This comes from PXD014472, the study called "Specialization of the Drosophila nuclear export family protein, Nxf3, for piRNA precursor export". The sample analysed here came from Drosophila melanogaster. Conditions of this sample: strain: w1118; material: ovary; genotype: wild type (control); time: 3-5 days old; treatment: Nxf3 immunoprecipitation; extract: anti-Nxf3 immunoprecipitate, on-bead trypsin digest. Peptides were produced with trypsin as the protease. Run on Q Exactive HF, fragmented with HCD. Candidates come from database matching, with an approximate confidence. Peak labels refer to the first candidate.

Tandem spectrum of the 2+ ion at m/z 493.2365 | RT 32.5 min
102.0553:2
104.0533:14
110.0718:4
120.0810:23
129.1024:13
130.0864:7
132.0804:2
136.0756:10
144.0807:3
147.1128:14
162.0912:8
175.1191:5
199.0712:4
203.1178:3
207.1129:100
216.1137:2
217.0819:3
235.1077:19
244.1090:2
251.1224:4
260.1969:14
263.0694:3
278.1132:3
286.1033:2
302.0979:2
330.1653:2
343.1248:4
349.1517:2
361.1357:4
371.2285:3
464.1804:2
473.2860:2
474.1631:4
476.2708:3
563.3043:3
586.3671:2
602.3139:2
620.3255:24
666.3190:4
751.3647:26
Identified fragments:
ion	m/z
imm E	102.06
imm M	104.05
imm F	120.08
y1-H2O	129.10
y1-NH3	130.09
y1	147.11
int(SE-H2O)	199.07
a2	207.11
int(SE)	217.08
b2	235.11
y2	260.20
int(SEL)	330.17
int(GSSE)	361.14
y3-H2O	371.23
y4	476.27
y5	563.30
y6-H2O	602.31
y6	620.33
y7	751.36
Best candidate: SFMGSSELK
Probability: 99%
Theoretical neutral mass: 984.4586 Da
From protein: Pyrroline-5-carboxylate reductase (P5cr, Q6NP47)
Residues: 178-186
Protein's organism: Drosophila melanogaster
Termini: one end was not made by the enzyme
Stretches of unproven order: S1-F2, S6-E7